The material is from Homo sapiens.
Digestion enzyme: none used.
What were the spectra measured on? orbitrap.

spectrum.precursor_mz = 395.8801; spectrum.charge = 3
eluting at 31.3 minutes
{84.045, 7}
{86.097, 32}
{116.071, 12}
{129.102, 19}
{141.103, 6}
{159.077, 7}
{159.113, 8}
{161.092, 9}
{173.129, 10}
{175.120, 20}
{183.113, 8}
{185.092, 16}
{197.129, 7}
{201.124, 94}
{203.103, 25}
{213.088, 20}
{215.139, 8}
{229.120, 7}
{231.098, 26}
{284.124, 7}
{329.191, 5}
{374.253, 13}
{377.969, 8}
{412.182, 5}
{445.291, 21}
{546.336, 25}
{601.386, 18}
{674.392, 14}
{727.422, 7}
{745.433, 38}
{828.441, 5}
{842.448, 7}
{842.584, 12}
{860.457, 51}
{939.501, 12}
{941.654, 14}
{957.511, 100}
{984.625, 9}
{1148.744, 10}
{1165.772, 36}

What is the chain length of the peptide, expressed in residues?
11 amino acid residues.

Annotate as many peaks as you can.
175.120 y1+; 374.253 y3+; 445.291 y4+; 546.336 y5+; 674.392 y6+; 745.433 y7+; 860.457 y8+; 957.511 y9+; 229.120 b2+; 329.191 y6-NH3++; 727.422 y7-H2O+; 842.448 y8-H2O+; 939.501 y9-H2O+; 201.124 a2+; 185.092 PD-CO internal; 213.088 PD internal; 284.124 PDA internal; 412.182 PDAQ internal; 84.045 Q-NH3 immonium; 86.097 L/I immonium

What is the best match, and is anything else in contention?
1) DLPDAQTAAKR | secure

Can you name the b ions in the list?
b2.